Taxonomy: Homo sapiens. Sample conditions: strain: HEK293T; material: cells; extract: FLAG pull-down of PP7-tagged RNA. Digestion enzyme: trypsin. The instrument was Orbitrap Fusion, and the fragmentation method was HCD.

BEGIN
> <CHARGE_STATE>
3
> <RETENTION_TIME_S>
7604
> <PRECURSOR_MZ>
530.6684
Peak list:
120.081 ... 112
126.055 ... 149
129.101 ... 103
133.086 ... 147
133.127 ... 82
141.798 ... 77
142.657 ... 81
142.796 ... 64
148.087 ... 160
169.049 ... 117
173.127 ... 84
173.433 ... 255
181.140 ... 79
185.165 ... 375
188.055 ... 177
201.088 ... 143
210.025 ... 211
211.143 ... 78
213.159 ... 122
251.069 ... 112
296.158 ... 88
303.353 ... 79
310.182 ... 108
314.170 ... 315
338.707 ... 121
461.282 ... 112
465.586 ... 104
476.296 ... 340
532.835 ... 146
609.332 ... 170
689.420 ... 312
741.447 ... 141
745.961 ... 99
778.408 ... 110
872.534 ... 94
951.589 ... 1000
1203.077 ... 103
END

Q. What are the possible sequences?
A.
  VLEALLPLK[+4.0251]GLEER[+6.0201] (99%)

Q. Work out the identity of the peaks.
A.
m/z 181.14: y1
m/z 310.18: y2
m/z 609.33: y5
m/z 741.45: y6
m/z 951.59: y8
m/z 476.30: y8++
m/z 532.84: y9++
m/z 689.42: y12++
m/z 745.96: y13++
m/z 213.16: b2
m/z 296.16: y5-H2O++
m/z 185.17: a2
m/z 201.09: EA internal
m/z 211.14: LP internal
m/z 314.17: LEA internal

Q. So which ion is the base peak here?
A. Ion y8 is the peak at m/z 951.589: the last 8 residues (PLKGLEER), charge 1+.

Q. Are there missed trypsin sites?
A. None present.

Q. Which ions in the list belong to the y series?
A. y1, y2, y5, y6, y8, y9, y12 and y13.

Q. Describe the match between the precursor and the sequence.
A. The m/z calculates to 530.6672, so the error is +2.3 ppm.